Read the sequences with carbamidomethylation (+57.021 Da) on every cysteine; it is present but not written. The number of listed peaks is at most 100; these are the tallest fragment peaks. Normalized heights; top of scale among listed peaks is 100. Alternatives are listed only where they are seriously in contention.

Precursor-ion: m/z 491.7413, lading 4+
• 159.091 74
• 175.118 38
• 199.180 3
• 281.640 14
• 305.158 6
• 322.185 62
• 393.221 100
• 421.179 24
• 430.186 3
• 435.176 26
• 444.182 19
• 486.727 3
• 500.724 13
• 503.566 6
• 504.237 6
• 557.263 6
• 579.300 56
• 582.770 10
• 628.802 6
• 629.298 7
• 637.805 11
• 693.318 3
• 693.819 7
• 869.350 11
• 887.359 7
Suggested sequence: EDSDRFHLLSGQWAFR
Confidence: 99%
Monoisotopic mass: 1962.9337 Da; Error: +1.2 ppm; Bond coverage: 8 of 15; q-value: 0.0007; Neutral mass: 1962.936 Da; Residues the ladder does not order: E1-H7, S10-G11
Fragment matches: imm. W at 159.091, y1 at 175.118, y4-NH3 2+ at 281.640, y2-NH3 at 305.158, y2 at 322.185, y3 at 393.221, b7-H2O 2+ at 435.176, b7 2+ at 444.182, b8 2+ at 500.724, b9 2+ at 557.263, y4 at 579.300, b11 2+ at 629.298, b12 2+ at 693.318, b7-H2O at 869.350, b7 at 887.359

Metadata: Conditions of this sample: organism: Homo sapiens; material: dental calculus (archaeological); extract: SP3 protein extraction, trypsin digest. enzyme=trypsin. Analysis was carried out on Q Exactive.